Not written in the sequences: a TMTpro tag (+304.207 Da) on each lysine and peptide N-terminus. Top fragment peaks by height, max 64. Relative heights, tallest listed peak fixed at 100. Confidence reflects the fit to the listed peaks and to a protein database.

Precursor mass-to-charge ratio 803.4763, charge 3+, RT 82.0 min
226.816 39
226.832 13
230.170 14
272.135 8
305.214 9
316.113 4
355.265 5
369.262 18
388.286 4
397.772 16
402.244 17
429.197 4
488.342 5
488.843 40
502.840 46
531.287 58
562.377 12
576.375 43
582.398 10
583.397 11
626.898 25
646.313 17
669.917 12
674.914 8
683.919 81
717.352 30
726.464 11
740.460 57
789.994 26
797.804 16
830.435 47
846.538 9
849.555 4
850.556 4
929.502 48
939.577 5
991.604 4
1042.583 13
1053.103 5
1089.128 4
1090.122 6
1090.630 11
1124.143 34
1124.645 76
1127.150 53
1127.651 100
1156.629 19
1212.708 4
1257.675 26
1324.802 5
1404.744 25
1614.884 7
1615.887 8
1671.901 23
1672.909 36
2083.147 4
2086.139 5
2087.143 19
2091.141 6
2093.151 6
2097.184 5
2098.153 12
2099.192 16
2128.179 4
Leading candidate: KGPIFTNIVLADEINR
Reliability: 0.99
Not ruled out: nothing close
Mods: only the fixed ones
Formula: C97[13C]14H184N24[15N]4O30
Explained intensity: 57%
Bonds covered: 12 of 15
Precursor neutral mass: 2407.407 Da
Residues the ladder does not order: P3-I4, I14-R16
Fragment ions: y2-NH3+ (272.135), tag ion (305.214), int ADE (316.113), b1++ (369.262), b2++ (397.772), y3+ (402.244), int LADE (429.197), b4++ (502.840), y4+ (531.287), b5++ (576.375), b6++ (626.898), y5+ (646.313), b7-H2O++ (674.914), b7++ (683.919), y6+ (717.352), b8++ (740.460), b9++ (789.994), p-NH3+++ (797.804), y7+ (830.435), b10++ (846.538), y8+ (929.502), b12++ (939.577), y9+ (1042.583), y10+ (1156.629), y11+ (1257.675), y12+ (1404.744), y14+ (1614.884), y14+ isotope (1615.887), y15+ (1671.901), y15+ isotope (1672.909)

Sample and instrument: Source species: Bdellovibrio bacteriovorus HD100. Conditions of this sample: strain: HD100 and K-12 MG1655; material: cell pellet; genotype: wild type; medium: Ca/HEPES buffer. Cleavage enzyme: trypsin. The instrument was Orbitrap Fusion Lumos.